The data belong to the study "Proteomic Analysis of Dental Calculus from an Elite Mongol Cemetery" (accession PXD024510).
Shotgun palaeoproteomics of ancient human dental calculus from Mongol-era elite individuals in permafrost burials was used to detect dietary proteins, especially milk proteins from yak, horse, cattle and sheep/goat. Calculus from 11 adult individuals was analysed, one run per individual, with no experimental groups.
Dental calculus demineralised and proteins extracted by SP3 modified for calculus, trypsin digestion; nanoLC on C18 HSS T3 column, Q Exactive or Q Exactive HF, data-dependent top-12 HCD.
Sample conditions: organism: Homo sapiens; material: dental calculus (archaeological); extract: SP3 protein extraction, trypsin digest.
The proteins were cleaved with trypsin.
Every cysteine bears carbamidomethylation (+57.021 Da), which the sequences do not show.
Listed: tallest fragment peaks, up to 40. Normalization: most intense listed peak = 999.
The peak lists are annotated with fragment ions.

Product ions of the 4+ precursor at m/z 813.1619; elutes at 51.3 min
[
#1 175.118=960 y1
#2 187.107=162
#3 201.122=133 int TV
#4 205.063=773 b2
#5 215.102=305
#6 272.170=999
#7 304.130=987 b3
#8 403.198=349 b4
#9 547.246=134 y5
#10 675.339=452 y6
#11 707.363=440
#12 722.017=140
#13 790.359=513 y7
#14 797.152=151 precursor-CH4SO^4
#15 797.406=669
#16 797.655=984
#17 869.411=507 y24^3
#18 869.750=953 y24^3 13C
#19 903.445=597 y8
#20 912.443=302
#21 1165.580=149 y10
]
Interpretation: GM[+15.9949]VVIKPGSTTPHTDFEATVYVLN[+0.9840]KEEGGR
P(correct): 90%
PTMs: oxidation on M2 and deamidation on N24 | Formula: C142H225N37O48S | Theoretical neutral mass: 3248.6023 Da | Error: +5.0 ppm | Explained intensity: 62% | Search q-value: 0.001 | Observed mass: 3248.618 Da | Order not fixed by the main ion series: G1-M2, I5-K6, P7-V20, Y21-V22, E26-G29